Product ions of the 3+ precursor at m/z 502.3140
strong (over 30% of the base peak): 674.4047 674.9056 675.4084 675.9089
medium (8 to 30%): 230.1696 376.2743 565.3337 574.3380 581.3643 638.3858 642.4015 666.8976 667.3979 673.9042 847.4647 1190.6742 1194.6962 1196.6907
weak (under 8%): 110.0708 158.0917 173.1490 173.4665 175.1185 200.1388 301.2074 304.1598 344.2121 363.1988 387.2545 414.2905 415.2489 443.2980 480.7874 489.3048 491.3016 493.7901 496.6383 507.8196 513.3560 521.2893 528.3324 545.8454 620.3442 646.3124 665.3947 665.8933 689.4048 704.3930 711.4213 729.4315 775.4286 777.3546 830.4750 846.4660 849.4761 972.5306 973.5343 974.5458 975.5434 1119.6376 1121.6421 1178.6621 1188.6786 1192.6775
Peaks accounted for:
376.2743: y1+ +K[TMT6plex]
491.3016: y2+ +D
620.3442: y3+ +E
489.3048: y4++ +K[TMT6plex]
545.8454: y5++ +L
581.3643: y6++ +A
344.2121: b1+ +[TMT6plex]-N
415.2489: b2+ +A
528.3324: b3+ +L
443.2980: b4++ +K[TMT6plex]
507.8196: b5++ +E
565.3337: b6++ +D
480.7874: y4-NH3++
387.2545: a2+
496.6383: precursor-NH3+++
230.1696: cleaved tag
Hits: {"[TMT6plex]-NALK[TMT6plex]EDK[TMT6plex]": "90%"}
Chemical formula: C58[13C]12H120N13[15N]3O19
Monoisotopic mass: 1503.9229 Da
Precursor mass error: -1.8 ppm
Backbone bonds with an ion: 6 of 6
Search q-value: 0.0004
From protein: Cytochrome b-c1 complex subunit 2, mitochondrial (CTHT_0007240, G0RYM7)
Residues: 501-507
Measured neutral mass: 1503.920 Da
Order not shown by the fragments: none
Likely interfering peptide: [TMT6plex]-ALVESTR, charge 2, m/z 502.80; its peaks: y1+ 175.1185, y3+ 363.1988, b2+ 414.2905, b3+ 513.3560, b4+ 642.4015, y6+ 704.3930, b5+ 729.4315, b6+ 830.4750

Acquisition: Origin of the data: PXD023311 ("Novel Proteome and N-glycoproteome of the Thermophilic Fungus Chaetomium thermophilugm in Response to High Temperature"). The sample originates from Thermochaetoides thermophila. The sample: strain: CGMCC 3.17990; material: mycelium; medium: CCM medium; time: 3 days growth; temperature: 30, 50 and 55 °C mixed in one TMT set; fraction: 2. Protease: trypsin. Instrument = Q Exactive Plus; fragmentation = HCD.